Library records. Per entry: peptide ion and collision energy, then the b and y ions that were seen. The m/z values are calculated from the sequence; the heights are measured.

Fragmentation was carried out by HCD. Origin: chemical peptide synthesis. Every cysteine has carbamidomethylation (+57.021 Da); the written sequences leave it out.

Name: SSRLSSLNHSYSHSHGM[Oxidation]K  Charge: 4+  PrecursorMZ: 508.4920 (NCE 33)
[
147.113;17 (y1)
175.071;2 (b2)
244.618;14 (y4(2+))
288.134;26 (y5(2+))
294.148;6 (y2)
309.664;2 (b6(2+))
331.172;6 (b3)
351.170;28 (y3)
356.663;8 (y6(2+))
396.173;26 (y10(3+))
400.179;6 (y7(2+))
434.188;7 (y11(3+))
444.257;7 (b4)
481.711;11 (y8(2+))
486.236;7 (b13(3+))
488.229;100 (y4)
491.757;29 (b9(2+))
500.893;1 (y13(3+))
515.246;7 (b14(3+))
525.227;32 (y9(2+))
529.904;2 (y14(3+))
531.289;9 (b5)
535.273;27 (b10(2+))
560.933;7 (b15(3+))
575.261;24 (y5)
579.940;24 (b16(3+))
593.757;20 (y10(2+))
616.805;8 (b11(2+))
618.321;66 (b6)
628.952;12 (b17(3+))
650.778;10 (y11(2+))
660.321;29 (b12(2+))
712.320;3 (y6)
728.850;7 (b13(2+))
731.405;36 (b7)
772.366;5 (b14(2+))
799.352;6 (y7)
845.448;91 (b8)
962.415;2 (y8)
982.506;2 (b9)
1049.447;5 (y9)
]

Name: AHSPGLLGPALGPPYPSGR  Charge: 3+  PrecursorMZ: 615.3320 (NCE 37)
[
175.119;9 (y1)
208.616;5 (y4(2+))
209.103;17 (b2)
232.140;3 (y2)
290.148;2 (y5(2+))
296.135;21 (b3)
319.172;3 (y3)
338.674;12 (y6(2+))
367.203;10 (b8(2+))
387.201;67 (y7(2+))
415.730;11 (b9(2+))
416.225;54 (y4)
450.210;4 (b5)
451.248;2 (b10(2+))
536.301;3 (b12(2+))
556.298;1 (y11(2+))
563.294;18 (b6)
579.289;16 (y5)
676.341;100 (y6)
733.399;60 (b8)
773.394;78 (y7)
830.416;89 (y8)
901.489;26 (b10)
943.500;17 (y9)
1014.537;10 (y10)
1071.595;6 (b12)
1111.589;4 (y11)
1168.611;2 (y12)
]

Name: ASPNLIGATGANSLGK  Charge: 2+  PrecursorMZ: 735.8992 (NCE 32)
[
147.113;2 (y1)
159.076;3 (b2)
204.134;11 (y2)
317.218;4 (y3)
370.172;8 (b4)
404.250;10 (y4)
438.233;2 (y10(2+))
483.256;22 (b5)
518.293;8 (y5)
551.317;4 (y12(2+))
589.330;5 (y6)
596.340;5 (b6)
646.352;15 (y7)
656.865;12 (y14(2+))
747.400;20 (y8)
818.437;13 (y9)
875.458;100 (y10)
988.542;48 (y11)
1101.626;13 (y12)
1215.669;5 (y13)
1312.722;1 (y14)
]

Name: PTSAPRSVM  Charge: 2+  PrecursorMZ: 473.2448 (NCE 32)
[
150.058;12 (y1)
199.108;17 (b2)
286.140;3 (b3)
295.160;1 (y5(2+))
349.185;2 (b7(2+))
589.313;31 (y5)
660.350;18 (y6)
747.382;100 (y7)
796.431;2 (b8)
848.429;94 (y8)
]